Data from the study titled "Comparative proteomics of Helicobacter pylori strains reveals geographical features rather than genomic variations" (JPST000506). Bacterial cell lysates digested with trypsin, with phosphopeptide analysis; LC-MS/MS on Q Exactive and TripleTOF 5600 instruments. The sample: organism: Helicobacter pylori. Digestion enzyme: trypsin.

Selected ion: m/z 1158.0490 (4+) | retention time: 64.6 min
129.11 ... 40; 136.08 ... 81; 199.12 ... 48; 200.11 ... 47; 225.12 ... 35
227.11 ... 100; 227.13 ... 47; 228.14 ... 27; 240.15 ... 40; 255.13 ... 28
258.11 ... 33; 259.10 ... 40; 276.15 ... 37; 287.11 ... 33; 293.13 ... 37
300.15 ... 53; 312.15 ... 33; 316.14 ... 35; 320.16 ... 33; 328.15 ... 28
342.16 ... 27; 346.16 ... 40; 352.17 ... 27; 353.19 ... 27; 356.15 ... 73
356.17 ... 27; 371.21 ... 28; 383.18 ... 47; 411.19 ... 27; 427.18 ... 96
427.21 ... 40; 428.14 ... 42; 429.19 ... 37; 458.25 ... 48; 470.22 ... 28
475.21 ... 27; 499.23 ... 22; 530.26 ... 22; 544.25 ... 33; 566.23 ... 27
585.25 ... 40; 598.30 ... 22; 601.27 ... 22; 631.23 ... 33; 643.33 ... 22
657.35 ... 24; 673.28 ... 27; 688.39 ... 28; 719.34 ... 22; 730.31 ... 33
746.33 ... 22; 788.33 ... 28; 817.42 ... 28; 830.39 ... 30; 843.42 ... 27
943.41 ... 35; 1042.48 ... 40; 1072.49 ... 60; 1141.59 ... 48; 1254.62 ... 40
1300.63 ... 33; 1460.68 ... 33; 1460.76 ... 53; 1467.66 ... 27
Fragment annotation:
276.15	y2
688.39	y6
817.42	y7
1460.76	y12
943.41	b8
1042.48	b9
1254.62	b11
353.19	b4-NH3
First choice: AQIGEWEEVVIAPEEAYGVYESSYLQEVPRDQFEGIELEK [60%]
Measured neutral mass: 4628.167 Da